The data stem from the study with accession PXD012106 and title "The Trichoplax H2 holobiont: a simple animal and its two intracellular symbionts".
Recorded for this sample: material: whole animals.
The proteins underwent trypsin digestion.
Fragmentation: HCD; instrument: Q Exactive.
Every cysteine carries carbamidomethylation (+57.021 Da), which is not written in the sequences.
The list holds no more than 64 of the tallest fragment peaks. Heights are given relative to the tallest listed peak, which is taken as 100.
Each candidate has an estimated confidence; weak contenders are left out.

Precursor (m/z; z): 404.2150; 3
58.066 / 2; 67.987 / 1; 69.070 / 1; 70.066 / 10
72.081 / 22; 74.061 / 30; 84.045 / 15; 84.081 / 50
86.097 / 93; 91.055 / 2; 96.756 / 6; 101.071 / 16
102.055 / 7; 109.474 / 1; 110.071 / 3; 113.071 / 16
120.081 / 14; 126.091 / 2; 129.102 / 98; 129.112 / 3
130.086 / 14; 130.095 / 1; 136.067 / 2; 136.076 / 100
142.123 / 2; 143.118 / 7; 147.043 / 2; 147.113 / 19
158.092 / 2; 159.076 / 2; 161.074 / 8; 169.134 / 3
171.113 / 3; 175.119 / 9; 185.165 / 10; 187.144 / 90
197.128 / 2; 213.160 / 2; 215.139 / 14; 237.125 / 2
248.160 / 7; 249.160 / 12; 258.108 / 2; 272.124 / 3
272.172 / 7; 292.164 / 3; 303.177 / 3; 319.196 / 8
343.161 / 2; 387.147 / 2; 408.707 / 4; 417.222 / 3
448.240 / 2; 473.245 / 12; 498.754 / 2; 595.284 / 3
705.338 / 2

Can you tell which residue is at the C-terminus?
K (lysine).

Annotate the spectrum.
ion	m/z
y_1	147.11
y_1^2+	74.06
y_2	248.16
y_3	319.20
y_4	448.24
y_7	705.34
y_8^2+	417.22
y_9^2+	498.75
b_2	215.14
y_1-H2O	129.10
y_1-NH3	130.09
y_8-NH3^2+	408.71
b_2-H2O	197.13
a_2	187.14
internal DAA	258.11
internal AAE	272.12
internal YK	292.16
internal AAEA	343.16
E-H2O immonium	84.05
K-NH3 immonium	84.08
L/I immonium	86.10
E immonium	102.06
Y immonium	136.08

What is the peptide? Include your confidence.
TLYKDAAEATK
Reliability: very high, 99%
Also possible: none found

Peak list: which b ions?
b2.

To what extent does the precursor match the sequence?
The error is -0.8 ppm relative to the theoretical m/z of 404.2153.

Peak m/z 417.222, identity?
Ion: y_8^2+. m/z: 417.222. Corresponds to the last 8 residues (KDAAEATK), charge 2+.